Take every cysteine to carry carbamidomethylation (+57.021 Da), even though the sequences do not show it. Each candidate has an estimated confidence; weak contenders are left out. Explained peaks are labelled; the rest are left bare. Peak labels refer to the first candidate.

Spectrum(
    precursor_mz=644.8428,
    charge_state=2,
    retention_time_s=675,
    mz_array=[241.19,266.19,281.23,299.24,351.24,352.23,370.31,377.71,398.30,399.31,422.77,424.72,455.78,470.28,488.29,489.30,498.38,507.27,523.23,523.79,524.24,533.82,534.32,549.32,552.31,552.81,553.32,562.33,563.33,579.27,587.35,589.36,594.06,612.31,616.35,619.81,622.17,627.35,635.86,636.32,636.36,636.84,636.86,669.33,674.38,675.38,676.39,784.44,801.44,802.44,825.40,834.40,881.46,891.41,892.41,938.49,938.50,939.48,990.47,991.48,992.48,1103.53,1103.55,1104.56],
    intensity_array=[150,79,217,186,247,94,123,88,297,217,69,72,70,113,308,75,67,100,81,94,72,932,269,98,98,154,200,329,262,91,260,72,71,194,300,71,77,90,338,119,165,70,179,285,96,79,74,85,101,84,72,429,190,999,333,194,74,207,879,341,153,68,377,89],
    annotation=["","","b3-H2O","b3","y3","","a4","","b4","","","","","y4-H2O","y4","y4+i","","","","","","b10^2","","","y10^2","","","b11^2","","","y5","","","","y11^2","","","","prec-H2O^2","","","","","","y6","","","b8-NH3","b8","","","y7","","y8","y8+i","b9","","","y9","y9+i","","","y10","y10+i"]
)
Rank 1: GKIVGCSVHKGF
Match confidence: near certain
Molecular formula: C57H93N17O15S
Mass error: -3.7 ppm
Matched intensity: 62%
Protein match: Heterogeneous nuclear ribonucleoproteins C1/C2 (HNRNPC, P07910)
Observed mass: 1287.671 Da
Order not shown by the fragments: none

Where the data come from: Sample source (organism): Homo sapiens. Sample details: material: neural retina; clinical group: healthy (no visual impairment). Protease for the digest: chymotrypsin. MS/MS acquired on timsTOF Pro 2. Low-resolution MS/MS; allow 0.5 m/z on fragment masses.